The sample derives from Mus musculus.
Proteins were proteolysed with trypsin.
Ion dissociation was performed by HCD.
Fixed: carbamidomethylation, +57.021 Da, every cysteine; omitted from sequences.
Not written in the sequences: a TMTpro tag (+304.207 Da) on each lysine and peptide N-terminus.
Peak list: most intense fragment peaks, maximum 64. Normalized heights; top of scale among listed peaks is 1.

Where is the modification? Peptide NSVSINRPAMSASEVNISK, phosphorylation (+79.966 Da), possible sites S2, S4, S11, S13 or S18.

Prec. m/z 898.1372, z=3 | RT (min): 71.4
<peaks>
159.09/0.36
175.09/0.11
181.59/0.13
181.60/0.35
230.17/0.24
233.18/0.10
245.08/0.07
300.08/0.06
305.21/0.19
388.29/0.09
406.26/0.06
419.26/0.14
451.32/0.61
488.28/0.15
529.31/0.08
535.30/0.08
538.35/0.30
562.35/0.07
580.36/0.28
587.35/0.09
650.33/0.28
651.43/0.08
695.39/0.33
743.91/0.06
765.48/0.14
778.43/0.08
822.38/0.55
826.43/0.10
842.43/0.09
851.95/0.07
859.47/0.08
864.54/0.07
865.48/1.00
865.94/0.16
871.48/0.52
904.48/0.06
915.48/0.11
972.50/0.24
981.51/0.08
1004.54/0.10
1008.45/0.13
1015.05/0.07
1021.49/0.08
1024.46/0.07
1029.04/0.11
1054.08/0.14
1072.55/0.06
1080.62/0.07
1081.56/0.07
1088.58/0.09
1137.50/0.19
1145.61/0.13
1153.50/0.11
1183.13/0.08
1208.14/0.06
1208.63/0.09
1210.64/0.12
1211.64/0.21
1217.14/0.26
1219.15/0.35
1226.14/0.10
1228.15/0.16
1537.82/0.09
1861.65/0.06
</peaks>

Judged by y16++ at 1004.54 and y17++ at 1054.08, the fit is to S2 and not to S4. The assignment to S2 agrees with y16++ at 1004.54, y17++ at 1054.08 and y12+ at 1537.82, while the assignment to S11 does not. Placement on S2 fits y16++ at 1004.54, y17++ at 1054.08 and y12+ at 1537.82; placement on S13 does not. Site = S2; peptide = NS(+79.97)VSINRPAMSASEVNISK.

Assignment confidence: 0.98
Ions assigned: cleaved tag = 305.21 | b1+ = 419.26 | y1+ = 451.32 | b2-H3PO4+ = 488.28 | b7-H3PO4++ = 529.31 | y2+ = 538.35 | b3-H3PO4+ = 587.35 | y3+ = 651.43 | y4+ = 765.48 | y5+ = 864.54 | precursor-H3PO4+++ = 865.48 | b14-H3PO4++ = 865.94 | y14++ = 904.48 | b15-H3PO4++ = 915.48 | b16-H3PO4++ = 972.50 | y16++ = 1004.54 | b16++ = 1021.49 | b17-H3PO4++ = 1029.04 | y17++ = 1054.08 | b18-H3PO4++ = 1072.55 | y7+ = 1080.62 | y18-H3PO4++ = 1088.58 | y12+ = 1537.82